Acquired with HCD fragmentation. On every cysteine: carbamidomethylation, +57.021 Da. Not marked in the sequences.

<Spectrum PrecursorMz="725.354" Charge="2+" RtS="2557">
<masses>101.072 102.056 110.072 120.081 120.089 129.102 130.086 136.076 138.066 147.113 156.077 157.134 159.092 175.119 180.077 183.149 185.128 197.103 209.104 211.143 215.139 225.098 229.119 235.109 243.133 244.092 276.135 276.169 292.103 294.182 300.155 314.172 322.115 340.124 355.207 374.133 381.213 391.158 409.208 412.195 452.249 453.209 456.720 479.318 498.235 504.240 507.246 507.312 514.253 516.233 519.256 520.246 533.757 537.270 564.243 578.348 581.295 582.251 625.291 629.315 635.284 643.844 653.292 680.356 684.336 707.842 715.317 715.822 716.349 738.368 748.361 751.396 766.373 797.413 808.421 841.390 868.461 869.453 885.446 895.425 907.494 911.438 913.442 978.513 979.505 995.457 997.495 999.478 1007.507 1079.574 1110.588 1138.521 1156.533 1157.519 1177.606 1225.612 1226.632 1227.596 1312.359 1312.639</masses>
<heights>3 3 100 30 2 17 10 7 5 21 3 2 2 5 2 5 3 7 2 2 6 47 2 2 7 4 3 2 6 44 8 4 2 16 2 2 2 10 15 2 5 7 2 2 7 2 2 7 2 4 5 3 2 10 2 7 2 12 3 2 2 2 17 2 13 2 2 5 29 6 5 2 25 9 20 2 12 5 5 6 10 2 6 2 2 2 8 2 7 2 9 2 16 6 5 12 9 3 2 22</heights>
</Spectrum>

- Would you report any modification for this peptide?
  No, none.

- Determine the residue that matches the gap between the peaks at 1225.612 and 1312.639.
  The spacing comes out at 87.027. That corresponds to serine (S), residue mass 87.032.

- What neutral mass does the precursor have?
  It comes to 1448.693 Da, via (m/z − 1.00728) × 2.

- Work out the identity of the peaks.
  147.113 = y1 | 294.182 = y2 | 409.208 = y3 | 537.270 = y4 | 684.336 = y5 | 797.413 = y6 | 868.461 = y7 | 997.495 = y8 | 1110.588 = y9 | 1225.612 = y10 | 1312.639 = y11 | 225.098 = b2 | 340.124 = b3 | 453.209 = b4 | 582.251 = b5 | 653.292 = b6 | 766.373 = b7 | 913.442 = b8 | 1156.533 = b10 | 129.102 = y1-H2O | 130.086 = y1-NH3 | 276.169 = y2-H2O | 519.256 = y4-H2O | 520.246 = y4-NH3 | 322.115 = b3-H2O | 564.243 = b5-H2O | 635.284 = b6-H2O | 748.361 = b7-H2O | 895.425 = b8-H2O | 1138.521 = b10-H2O | 197.103 = a2 | 625.291 = a6 | 885.446 = a8 | 716.349 = p-H2O++ | 157.134 = int(AL-CO) | 185.128 = int(AL) | 215.139 = int(LE-CO) | 229.119 = int(DL) | 243.133 = int(LE) | 244.092 = int(QD) | 276.135 = int(FQ) | 314.172 = int(LEA) | 391.158 = int(FQD) | 101.072 = imm. Q | 102.056 = imm. E | 110.072 = imm. H | 120.081 = imm. F

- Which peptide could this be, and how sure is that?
  HSDLEALFQDFK
Confidence: 0.99

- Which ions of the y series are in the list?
  y1, y2, y3, y4, y5, y6, y7, y8, y9, y10 and y11.

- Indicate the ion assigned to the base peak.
  m/z 110.072 is identified as imm. H, representing the immonium ion of histidine.